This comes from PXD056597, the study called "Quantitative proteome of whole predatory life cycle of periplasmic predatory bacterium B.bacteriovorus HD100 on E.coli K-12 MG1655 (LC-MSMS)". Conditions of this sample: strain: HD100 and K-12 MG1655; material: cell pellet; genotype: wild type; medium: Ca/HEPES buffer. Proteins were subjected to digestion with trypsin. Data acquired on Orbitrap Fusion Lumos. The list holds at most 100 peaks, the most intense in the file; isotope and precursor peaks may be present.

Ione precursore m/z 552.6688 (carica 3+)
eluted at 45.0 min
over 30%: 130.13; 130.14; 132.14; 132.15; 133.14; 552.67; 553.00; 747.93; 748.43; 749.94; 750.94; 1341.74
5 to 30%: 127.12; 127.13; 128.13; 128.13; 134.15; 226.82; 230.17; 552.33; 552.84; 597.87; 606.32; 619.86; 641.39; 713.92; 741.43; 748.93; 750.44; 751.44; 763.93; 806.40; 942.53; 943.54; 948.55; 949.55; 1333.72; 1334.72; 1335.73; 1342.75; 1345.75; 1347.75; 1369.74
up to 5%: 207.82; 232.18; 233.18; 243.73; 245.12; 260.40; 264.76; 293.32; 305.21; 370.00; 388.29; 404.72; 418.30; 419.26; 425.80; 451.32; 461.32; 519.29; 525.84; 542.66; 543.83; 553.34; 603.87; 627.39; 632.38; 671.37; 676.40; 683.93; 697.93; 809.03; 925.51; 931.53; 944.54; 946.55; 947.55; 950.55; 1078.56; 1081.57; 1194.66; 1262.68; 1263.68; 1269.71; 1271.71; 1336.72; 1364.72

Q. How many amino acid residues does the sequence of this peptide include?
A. Residues: 10.

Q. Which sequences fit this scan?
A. (+304.21)-LK(+304.21)AESGSLSR (prob. 99%)

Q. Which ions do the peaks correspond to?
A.
127.12 tag reporter
127.13 tag reporter
128.13 tag reporter
128.13 tag reporter
130.13 tag reporter
130.14 tag reporter
132.14 tag reporter
132.15 tag reporter
133.14 tag reporter
134.15 tag reporter
245.12 y2-NH3
305.21 whole tag
418.30 b1
425.80 b2^2
461.32 b3^2
519.29 y5
525.84 b4^2
552.67 precursor^3
553.00 precursor^3 13C
553.34 precursor^3 13C2
597.87 b6^2
606.32 y6
619.86 y9^2
632.38 b7-H2O^2
641.39 b7^2
697.93 b8^2
806.40 y8

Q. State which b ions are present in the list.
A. b1, b2, b3, b4, b6, b7 and b8.

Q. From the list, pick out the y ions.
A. y5, y6, y8 and y9.

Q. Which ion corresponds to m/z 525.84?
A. The ion at m/z 525.84 is b4^2, corresponding to the first 4 residues (LKAE), charge 2+.

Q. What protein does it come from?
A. DUF3570 domain-containing protein (Bd0652, Q6MQ34), residues 81 to 90.